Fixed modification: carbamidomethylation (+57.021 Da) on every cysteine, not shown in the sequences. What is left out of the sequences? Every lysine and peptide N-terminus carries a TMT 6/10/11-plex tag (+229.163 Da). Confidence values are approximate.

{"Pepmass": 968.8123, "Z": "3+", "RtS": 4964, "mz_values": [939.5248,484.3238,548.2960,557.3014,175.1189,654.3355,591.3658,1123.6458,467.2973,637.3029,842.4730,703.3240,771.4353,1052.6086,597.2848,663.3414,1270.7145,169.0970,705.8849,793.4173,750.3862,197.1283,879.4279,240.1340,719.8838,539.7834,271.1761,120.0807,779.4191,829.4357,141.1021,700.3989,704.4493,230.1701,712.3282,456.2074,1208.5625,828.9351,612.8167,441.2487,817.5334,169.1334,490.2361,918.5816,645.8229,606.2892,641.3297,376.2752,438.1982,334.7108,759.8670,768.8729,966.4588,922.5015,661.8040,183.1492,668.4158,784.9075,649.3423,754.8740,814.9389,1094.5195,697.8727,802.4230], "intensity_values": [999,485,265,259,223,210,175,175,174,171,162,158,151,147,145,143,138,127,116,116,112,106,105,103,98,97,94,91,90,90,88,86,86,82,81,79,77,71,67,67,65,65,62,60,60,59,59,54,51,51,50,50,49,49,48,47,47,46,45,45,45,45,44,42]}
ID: RRGS(ph)SGS(ph)VDETLFALPAASEPVIR, probability 0.60; else RRGS(ph)S(ph)GSVDETLFALPAASEPVIR, probability 0.35
Source protein: Reticulon-4 (RTN4, Q9NQC3) | Location: 178-201 | Taxon: Homo sapiens
Marked peaks (top candidate):
mz,ion
120.0807,imm. F
141.1021,internal PA-CO
169.0970,internal PA
169.1334,internal PV-CO
175.1189,y1
197.1283,internal PV
230.1701,intact tag
240.1340,internal PAA
271.1761,y2-NH3
334.7108,b4-H3PO4++
456.2074,internal PAASE
467.2973,y4-NH3
484.3238,y4
490.2361,b7-H3PO4++
597.2848,b9-H3PO4++
661.8040,b10-H3PO4++
668.4158,b4-H3PO4
700.3989,y6
712.3282,b11-H3PO4++
768.8729,b12-H3PO4++
771.4353,y7
842.4730,y8
922.5015,y9-NH3
939.5248,y9
1052.6086,y10
1123.6458,y11
1270.7145,y12

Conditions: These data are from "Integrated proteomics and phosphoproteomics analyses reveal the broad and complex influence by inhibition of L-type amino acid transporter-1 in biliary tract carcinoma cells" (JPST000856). Origin (species): Homo sapiens. Experimental condition: strain: KKU-213; material: biliary tract cancer cells; extract: IMAC phosphopeptide enrichment. Digestion was done with trypsin. Spectrometer: Q Exactive.